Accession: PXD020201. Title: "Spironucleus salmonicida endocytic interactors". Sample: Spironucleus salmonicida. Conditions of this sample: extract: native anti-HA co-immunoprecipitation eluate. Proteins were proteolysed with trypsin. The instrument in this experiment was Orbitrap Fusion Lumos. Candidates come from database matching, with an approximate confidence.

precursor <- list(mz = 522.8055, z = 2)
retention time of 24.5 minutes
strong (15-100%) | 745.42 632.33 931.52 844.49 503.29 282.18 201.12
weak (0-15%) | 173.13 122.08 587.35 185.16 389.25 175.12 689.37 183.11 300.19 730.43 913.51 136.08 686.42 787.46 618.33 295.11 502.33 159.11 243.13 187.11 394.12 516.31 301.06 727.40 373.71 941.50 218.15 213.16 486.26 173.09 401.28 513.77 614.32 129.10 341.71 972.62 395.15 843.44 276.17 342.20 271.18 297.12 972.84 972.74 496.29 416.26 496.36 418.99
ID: ISVLESQLR (confident, 99%)
Formula: C45H81N13O15
Share of listed intensity explained: 78%
Bond coverage: 7 of 8
Peak assignments: 159.11 int SV-CO | 173.13 a_2 | 175.12 y_1 | 183.11 b_2-H2O | 185.16 int VL-CO | 187.11 int SV | 201.12 b_2 | 213.16 int VL | 243.13 int LE | 271.18 y_2-NH3 | 282.18 b_3-H2O | 300.19 b_3 | 342.20 int VLE | 416.26 y_3 | 486.26 y_4-NH3 | 503.29 y_4 | 614.32 y_5-H2O | 632.33 y_5 | 727.40 y_6-H2O | 745.42 y_6 | 844.49 y_7 | 913.51 y_8-H2O | 931.52 y_8
Probably mixed in: ASTTVADIIR (2+, m/z 523.80): 401.28 y_3 | 516.31 y_4 | 587.35 y_5 | 686.42 y_6 | 787.46 y_7